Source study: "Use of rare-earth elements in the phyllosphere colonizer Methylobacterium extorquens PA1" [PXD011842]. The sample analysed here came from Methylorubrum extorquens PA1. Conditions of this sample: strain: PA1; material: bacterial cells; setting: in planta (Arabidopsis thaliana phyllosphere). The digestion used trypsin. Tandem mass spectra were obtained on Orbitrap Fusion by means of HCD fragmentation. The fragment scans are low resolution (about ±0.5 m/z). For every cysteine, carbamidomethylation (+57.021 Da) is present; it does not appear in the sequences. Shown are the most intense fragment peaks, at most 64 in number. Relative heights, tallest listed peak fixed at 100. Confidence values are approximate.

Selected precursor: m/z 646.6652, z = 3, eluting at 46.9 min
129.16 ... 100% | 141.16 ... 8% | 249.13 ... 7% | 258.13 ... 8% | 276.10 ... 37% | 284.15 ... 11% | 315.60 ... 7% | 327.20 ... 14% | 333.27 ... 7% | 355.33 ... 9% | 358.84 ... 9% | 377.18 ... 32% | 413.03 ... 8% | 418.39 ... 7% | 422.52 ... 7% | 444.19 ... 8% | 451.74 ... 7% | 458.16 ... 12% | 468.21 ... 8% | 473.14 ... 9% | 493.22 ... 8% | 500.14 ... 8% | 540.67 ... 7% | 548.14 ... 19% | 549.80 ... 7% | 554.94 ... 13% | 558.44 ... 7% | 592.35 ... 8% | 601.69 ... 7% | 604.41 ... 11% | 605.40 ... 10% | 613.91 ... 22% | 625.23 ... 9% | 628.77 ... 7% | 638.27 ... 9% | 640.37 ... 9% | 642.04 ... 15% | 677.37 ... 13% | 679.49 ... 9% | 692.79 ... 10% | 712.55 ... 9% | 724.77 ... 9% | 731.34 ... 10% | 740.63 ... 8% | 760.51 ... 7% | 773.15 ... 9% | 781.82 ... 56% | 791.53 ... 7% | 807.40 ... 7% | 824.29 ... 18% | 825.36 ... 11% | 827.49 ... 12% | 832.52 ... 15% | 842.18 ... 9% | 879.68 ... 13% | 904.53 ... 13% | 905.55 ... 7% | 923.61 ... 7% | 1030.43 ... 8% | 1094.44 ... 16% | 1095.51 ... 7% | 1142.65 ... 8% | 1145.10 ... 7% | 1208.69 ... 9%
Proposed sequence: FKTPSGIIGNVM[Oxidation]TYEHK (confidence 99%)
Calculated monoisotopic mass: 1936.9717 Da | Error: +1.1 ppm | Explained intensity: 47% | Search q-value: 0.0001 | Residues the ladder does not order: F1-K2, P4-I7, N10-V11, T13-E15, H16-K17
Matched peaks: 129.16: y1-H2O+, 781.82: y14++, 276.10: b2+, 377.18: b3+, 548.14: y9++, 824.29: y6+, 1094.44: y9+, 554.94: y15+++, 677.37: y5+, 284.15: y2+, 825.36: y6+ isotope, 604.41: y10++, 731.34: b7+, 413.03: y3+ or y6++, 258.13: b2-H2O+, 451.74: b9++, 1095.51: y9+ isotope